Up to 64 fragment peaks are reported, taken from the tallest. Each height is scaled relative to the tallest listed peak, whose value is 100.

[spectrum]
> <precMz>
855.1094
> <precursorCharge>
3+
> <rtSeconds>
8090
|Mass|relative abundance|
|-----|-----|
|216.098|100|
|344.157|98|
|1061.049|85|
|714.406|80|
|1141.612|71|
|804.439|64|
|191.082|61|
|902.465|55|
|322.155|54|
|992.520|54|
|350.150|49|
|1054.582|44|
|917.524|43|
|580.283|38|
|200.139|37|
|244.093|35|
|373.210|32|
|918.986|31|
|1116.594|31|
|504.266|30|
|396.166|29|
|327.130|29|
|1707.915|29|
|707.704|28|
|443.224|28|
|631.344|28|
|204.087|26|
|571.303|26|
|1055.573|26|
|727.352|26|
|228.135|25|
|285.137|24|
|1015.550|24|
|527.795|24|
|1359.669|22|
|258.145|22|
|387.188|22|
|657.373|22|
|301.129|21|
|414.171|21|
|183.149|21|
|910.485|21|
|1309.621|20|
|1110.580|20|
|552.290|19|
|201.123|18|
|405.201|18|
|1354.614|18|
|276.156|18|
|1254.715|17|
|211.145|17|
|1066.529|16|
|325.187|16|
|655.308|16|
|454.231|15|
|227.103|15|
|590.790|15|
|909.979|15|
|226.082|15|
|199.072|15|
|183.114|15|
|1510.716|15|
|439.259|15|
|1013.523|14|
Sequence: SQQVHFEPLNEISHIFRQPEK 99%
Monoisotopic mass: 2562.2979 Da
Mass error: +3.3 ppm
Matched intensity: 66%
Backbone bonds with an ion: 16 of 20
From protein: Dolichyl-diphosphooligosaccharide--protein glycosyltransferase subunit 2 (ostd-1, P91390)
Protein's organism: Caenorhabditis elegans
Stretches of unproven order: S1-Q2, P8-L9, R17-Q18, E20-K21
Ions assigned:
276.156,y2
373.210,y3
657.373,y5
804.439,y6
917.524,y7
1054.582,y8
527.795,y8^2
1141.612,y9
571.303,y9^2
1254.715,y10
1707.915,y14
918.986,y15^2
992.520,y16^2
1061.049,y17^2
1110.580,y18^2
216.098,b2
344.157,b3
443.224,b4
580.283,b5
727.352,b6
1066.529,b9
590.790,b10^2
1309.621,b11
655.308,b11^2
258.145,y2-18
909.979,y15-18^2
910.485,y15-17^2
199.072,b2-17
327.130,b3-17
552.290,a5
183.114,IS-18 internal
183.149,PL-28 internal
200.139,QV-28 internal
201.123,IS internal
211.145,PL internal
226.082,NE-18 internal
227.103,EP internal
228.135,QV internal
244.093,NE internal
285.137,HF internal
325.187,PLN internal
454.231,EPLN internal

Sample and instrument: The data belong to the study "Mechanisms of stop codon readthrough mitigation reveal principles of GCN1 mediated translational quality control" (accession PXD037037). The study covers Caenorhabditis elegans and Homo sapiens. The protease used was trypsin. Fragmentation was carried out by HCD, with Q Exactive HF as the instrument.